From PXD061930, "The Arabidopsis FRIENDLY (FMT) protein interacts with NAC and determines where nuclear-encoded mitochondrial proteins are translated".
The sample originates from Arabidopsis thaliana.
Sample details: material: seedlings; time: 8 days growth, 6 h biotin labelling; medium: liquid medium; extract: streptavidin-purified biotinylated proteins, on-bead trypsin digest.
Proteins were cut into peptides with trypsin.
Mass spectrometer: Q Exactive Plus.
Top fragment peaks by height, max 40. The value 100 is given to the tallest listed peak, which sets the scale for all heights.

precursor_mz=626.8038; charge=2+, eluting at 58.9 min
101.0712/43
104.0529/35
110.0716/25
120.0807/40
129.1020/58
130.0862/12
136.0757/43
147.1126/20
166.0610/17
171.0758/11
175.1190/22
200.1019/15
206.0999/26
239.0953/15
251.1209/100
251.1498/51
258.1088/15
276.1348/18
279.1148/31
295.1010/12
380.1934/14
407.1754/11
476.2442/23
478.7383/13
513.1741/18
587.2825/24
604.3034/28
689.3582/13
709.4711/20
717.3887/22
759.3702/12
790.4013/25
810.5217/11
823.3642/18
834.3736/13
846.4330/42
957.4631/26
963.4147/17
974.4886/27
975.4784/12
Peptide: MFQEIQNTNK (99%)
PTMs: none
Formula: C53H85N15O18S
Mass error: +1.0 ppm
Cleavages seen: 6 of 9
Neutral mass: 1251.593 Da
Order not fixed by the main ion series: M1-F2, N7-N9
Fragment matches:
101.07 immonium Q
104.05 immonium M
120.08 immonium F
129.10 y1-H2O
130.09 y1-NH3
147.11 y1
251.12 a2
258.11 internal QE
276.13 internal FQ
279.11 b2
407.18 b3
476.24 y4
478.74 y8-H2O²⁺
587.28 y5-NH3
604.30 y5
717.39 y6
846.43 y7
957.46 y8-NH3
974.49 y8